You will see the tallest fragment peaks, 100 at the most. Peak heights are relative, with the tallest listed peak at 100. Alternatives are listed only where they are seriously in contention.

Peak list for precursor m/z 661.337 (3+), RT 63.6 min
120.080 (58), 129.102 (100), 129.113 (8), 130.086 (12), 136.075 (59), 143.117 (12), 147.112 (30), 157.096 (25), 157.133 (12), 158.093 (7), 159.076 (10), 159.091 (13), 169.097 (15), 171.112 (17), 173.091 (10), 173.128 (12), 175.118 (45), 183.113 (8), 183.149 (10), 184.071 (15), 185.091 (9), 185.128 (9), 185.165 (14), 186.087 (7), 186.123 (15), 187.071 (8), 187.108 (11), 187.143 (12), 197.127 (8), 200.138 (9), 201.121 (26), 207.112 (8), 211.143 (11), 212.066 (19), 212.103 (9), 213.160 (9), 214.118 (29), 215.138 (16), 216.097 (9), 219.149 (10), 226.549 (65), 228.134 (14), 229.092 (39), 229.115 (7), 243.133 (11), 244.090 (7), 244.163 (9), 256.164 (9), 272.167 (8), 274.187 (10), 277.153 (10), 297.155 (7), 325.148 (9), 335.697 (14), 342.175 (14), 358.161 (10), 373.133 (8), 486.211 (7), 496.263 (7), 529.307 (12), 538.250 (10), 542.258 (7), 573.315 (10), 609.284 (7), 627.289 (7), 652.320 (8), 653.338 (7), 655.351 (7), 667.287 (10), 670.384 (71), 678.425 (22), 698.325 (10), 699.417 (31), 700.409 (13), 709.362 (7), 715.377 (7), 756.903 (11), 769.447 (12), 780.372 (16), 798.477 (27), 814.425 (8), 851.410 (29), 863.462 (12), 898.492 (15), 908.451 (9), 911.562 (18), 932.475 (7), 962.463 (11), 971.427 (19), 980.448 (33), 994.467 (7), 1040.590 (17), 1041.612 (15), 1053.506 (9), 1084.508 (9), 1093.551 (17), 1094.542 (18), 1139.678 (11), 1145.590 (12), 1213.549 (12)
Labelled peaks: {"y1": 175.118, "y2": 274.187, "y6": 670.384, "y6^2": 335.697, "y7": 769.447, "y8": 898.492, "b6": 627.289, "b7": 698.325, "b10": 971.427, "b10^2": 486.211, "b11": 1084.508, "b12": 1213.549, "y1-17": 158.093, "b6-18": 609.284, "immonium R": 129.113}
Call: MTHASVAGTDLEVPADLVR (fairly confident, 90%)
Mods: none | Formula: C84H140N24O29S | Calculated monoisotopic mass: 1980.9939 Da | Cleavages seen: 8 of 18 | Neutral mass: 1980.989 Da
Further peaks fit a co-eluting peptide: NNLEALEDFEK (2+), giving y1 147.112, b2 229.092, b3 342.175, y4 538.250, b5 542.258, y5 667.287, y6 780.372, y7 851.410, y8 980.448

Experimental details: The sample: material: tomb wall material. Protein cleavage by trypsin. MS/MS acquired on Orbitrap Exploris 480.